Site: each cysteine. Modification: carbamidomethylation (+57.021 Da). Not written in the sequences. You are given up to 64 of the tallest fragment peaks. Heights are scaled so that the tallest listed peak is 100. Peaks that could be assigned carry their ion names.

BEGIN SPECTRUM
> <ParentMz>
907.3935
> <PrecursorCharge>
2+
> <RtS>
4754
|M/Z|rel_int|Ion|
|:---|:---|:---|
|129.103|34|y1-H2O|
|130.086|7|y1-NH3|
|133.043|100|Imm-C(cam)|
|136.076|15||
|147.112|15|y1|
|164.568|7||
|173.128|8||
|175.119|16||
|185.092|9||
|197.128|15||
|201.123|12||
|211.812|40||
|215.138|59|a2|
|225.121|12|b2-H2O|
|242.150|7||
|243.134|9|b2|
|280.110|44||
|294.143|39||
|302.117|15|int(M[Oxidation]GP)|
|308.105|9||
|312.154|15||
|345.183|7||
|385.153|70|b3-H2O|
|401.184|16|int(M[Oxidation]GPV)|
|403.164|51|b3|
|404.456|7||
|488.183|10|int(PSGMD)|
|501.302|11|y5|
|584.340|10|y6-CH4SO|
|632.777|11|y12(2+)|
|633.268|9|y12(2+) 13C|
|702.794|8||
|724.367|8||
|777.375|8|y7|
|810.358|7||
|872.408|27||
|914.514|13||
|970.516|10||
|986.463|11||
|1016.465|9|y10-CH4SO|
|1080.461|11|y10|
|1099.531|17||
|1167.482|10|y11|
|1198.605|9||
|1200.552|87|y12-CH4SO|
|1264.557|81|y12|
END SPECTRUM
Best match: EICFPSGMDEM[Oxidation]GPVTK
Confidence: 85%
Alternative assignments: EICFPSGM[Oxidation]DEMGPVTK (15%)
Modifications: oxidation on M11
Chemical formula: C76H120N18O27S3
Intensity explained: 64%
Bonds covered: 8 of 15

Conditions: Sample details: organism: human gut metagenome; material: feces. The peptides result from digestion with trypsin. MS/MS acquired on Q Exactive HF.